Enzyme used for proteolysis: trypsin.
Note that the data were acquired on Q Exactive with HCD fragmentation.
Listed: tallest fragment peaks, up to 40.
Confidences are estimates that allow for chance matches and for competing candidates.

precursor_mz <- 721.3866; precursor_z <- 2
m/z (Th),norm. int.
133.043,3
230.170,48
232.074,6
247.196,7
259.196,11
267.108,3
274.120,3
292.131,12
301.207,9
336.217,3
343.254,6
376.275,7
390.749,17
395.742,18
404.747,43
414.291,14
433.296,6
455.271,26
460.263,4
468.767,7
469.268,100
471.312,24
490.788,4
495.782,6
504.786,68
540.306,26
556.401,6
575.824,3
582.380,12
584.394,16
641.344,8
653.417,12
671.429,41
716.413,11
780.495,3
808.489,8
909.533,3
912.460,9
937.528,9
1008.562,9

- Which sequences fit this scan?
  (tmt)-LQISHEAAAC(cam)I
Chance of being right: 99%

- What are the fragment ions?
  292.13: y2 +C(cam)I
343.25: b1 +(tmt)-L
471.31: b2 +Q
584.39: b3 +I
671.43: b4 +S
808.49: b5 +H
404.75: b5(2+)
937.53: b6 +E
469.27: b6(2+)
1008.56: b7 +A
504.79: b7(2+)
540.31: b8(2+) +A
575.82: b9(2+) +A
274.12: y2-H2O
653.42: b4-H2O
395.74: b5-H2O(2+)
460.26: b6-H2O(2+)
495.78: b7-H2O(2+)
556.40: a3
780.50: a5
909.53: a6
232.07: AC(cam) internal
267.11: HE internal
133.04: imm. C(cam)
230.17: whole tag

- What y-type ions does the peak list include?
  y2.

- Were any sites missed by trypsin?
  None were missed.